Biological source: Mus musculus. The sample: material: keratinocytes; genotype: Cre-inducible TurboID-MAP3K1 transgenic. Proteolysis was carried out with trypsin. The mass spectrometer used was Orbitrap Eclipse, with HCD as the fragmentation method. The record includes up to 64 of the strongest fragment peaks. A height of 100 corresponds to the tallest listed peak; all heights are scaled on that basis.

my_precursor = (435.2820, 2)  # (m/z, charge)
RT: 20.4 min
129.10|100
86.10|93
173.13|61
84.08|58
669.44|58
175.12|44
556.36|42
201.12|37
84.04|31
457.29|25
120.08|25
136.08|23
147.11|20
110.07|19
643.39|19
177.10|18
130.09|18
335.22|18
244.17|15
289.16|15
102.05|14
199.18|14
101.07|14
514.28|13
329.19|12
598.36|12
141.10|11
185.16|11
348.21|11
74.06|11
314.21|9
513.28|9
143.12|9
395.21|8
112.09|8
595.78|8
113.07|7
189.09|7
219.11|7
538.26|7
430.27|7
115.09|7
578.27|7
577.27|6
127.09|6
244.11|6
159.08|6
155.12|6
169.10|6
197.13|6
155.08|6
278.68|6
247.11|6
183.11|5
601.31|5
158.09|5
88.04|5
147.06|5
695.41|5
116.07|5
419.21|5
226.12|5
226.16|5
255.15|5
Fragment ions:
175.12 → y1
329.19 → y3
457.29 → y4
556.36 → y5
278.68 → y5^2
669.44 → y6
335.22 → y6^2
201.12 → b2
314.21 → b3
158.09 → y1-NH3
255.15 → y2-NH3
183.11 → b2-H2O
74.06 → a1
173.13 → a2
127.09 → internal GP-CO
155.08 → internal GP
84.08 → immonium K-NH3
86.10 → immonium L/I
112.09 → immonium R-NH3
Hits: {"TVIVKGPR": 0.99}
Modifications: none; Molecular formula: C39H72N12O10; Calculated monoisotopic mass: 868.5494 Da; Share of listed intensity explained: 47%; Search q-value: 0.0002; Observed mass: 868.549 Da; Order taken from the database: T1-V2, G6-P7